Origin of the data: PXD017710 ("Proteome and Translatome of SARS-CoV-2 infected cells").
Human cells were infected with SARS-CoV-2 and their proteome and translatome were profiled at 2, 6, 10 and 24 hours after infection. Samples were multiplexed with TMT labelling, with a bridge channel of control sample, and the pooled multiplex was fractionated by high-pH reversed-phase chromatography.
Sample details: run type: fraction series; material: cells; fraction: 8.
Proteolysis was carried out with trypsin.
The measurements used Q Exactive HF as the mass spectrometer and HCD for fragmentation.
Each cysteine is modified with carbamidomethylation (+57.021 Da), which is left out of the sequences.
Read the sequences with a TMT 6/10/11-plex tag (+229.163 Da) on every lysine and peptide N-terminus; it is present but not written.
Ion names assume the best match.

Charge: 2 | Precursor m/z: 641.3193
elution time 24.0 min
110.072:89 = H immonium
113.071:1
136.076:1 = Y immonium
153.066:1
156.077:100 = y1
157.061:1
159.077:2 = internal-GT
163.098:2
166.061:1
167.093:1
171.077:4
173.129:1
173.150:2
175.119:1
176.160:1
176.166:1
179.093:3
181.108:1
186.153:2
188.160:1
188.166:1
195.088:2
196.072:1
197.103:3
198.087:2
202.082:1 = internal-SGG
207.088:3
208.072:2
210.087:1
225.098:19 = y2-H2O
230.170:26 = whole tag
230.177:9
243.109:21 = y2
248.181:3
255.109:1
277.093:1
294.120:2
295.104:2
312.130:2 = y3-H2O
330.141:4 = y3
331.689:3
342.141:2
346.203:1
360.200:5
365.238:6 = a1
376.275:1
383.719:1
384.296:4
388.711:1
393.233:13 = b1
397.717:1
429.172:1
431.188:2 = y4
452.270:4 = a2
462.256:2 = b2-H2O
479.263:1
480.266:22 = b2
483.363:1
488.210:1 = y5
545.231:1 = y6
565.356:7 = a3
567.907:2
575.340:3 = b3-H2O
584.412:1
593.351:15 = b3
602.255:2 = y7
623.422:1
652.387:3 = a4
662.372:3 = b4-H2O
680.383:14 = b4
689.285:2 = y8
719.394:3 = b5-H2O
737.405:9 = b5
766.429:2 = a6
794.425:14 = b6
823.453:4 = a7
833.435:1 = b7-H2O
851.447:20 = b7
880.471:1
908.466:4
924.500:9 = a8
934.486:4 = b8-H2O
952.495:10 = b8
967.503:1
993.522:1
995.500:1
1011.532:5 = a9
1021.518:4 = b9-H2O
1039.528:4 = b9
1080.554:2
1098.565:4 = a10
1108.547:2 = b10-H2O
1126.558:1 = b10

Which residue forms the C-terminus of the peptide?
Histidine, H.

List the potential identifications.
YSLSGGGTSSH
Assignment confidence: 0.99

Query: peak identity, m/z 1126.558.
For m/z 1126.558, the assignment is b10: the first 10 residues (YSLSGGGTSS), charge 1+.

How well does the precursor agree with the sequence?
The computed m/z is 641.3173; the error is therefore +3.2 ppm.